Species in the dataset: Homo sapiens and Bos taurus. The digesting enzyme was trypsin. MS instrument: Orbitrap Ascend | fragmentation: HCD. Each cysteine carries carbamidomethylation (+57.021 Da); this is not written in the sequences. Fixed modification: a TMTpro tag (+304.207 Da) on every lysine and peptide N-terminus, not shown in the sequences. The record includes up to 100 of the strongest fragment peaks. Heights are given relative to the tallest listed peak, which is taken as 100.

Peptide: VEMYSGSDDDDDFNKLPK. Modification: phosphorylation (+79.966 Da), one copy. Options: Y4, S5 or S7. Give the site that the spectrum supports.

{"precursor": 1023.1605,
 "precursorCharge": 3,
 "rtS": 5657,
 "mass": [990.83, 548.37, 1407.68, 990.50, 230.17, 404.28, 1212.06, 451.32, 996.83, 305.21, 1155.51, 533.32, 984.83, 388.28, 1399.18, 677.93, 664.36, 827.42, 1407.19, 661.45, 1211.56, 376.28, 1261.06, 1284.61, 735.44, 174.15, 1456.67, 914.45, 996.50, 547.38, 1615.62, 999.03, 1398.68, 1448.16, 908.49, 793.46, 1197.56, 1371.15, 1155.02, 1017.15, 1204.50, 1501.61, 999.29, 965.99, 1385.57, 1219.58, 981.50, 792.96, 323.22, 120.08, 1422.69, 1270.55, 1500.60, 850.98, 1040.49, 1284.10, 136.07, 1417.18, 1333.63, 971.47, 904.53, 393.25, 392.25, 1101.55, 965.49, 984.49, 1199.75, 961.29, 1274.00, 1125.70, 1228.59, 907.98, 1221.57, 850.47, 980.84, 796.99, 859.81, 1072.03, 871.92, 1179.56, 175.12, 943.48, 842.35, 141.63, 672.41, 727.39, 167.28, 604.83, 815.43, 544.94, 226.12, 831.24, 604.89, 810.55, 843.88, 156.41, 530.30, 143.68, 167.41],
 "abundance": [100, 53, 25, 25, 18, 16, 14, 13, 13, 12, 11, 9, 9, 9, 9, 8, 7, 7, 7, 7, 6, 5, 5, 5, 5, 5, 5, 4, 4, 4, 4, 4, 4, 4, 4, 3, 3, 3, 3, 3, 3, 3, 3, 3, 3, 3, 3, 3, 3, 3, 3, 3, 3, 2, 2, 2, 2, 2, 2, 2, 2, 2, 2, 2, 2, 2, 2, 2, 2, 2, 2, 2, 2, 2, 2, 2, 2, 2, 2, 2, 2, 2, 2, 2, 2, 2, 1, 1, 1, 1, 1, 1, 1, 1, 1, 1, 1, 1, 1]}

Result: site S7, VEMYSGS[+79.9663]DDDDDFNKLPK. ion(s): b(5) at 914.45 and b(6) at 971.47 | fits: S7 | does not fit: S5. When tested against b(4) at 827.42, b(5) at 914.45 and b(6) at 971.47, the placement at S7 holds and the placement at Y4 does not.

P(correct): 0.99
Annotation: y(1) at 451.32, y(2) at 548.37, y(3) at 661.45, y(4)^2 at 547.38, y(6)^2 at 677.93, y(7)^2 at 735.44, y(8)^2 at 792.96, y(9)^2 at 850.47, y(10)^2 at 907.98, y(11)^2 at 965.49, b(1) at 404.28, b(2) at 533.32, b(3) at 664.36, b(4) at 827.42, b(5) at 914.45, b(6) at 971.47, y(14)-H3PO4^2 at 1072.03, b(7)-H3PO4 at 1040.49, b(8)-H3PO4 at 1155.51, b(9)-H3PO4 at 1270.55, b(10)-H3PO4 at 1385.57, b(11)-H3PO4 at 1500.60, b(12)-H3PO4 at 1615.62, b(15)-H3PO4^2 at 1155.02, b(16)-H3PO4^2 at 1211.56, a(1) at 376.28, a(6) at 943.48, prec-H3PO4^3 at 990.50, prec-H2O^3 at 1017.15, imm(F) at 120.08, imm(Y) at 136.07, whole tag at 305.21, y(8)^2+i at 793.46, y(10)^2+i at 908.49, y(11)^2+i at 965.99, b(16)-H3PO4^2+i at 1212.06, b(11)-H3PO4+i at 1501.61